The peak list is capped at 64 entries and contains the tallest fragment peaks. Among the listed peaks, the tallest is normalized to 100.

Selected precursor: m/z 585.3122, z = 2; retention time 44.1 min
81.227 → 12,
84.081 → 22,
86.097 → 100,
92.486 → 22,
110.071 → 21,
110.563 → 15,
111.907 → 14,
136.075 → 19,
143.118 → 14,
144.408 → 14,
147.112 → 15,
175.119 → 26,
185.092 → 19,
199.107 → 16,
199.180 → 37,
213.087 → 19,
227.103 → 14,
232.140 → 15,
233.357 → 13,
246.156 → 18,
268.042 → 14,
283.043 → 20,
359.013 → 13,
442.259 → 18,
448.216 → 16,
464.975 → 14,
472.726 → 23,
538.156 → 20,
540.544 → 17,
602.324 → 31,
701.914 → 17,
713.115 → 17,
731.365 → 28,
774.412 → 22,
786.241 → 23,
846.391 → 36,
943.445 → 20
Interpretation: IIPDEGAVEAR [0.99]
Modified residues: none | Formula: C50H84N14O18 | Theoretical neutral mass: 1168.6088 Da | Share of listed intensity explained: 37% | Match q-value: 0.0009 | From protein: Coiled-coil domain containing 124 (CCDC124, A0A671UEC0) | Protein positions: 135-145 | Taxon: Sparus aurata | Precursor neutral mass: 1168.610 Da | Order not shown by the fragments: G6-E9
Matched peaks: 175.119 y_1; 246.156 y_2; 602.324 y_6; 731.365 y_7; 846.391 y_8; 943.445 y_9; 199.180 a_2; 86.097 imm L/I

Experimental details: The sample originates from Sparus aurata. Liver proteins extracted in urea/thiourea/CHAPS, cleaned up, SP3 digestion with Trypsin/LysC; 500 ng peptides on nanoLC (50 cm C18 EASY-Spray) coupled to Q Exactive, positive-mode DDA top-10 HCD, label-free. Proteins were digested with trypsin. The instrument was Q Exactive.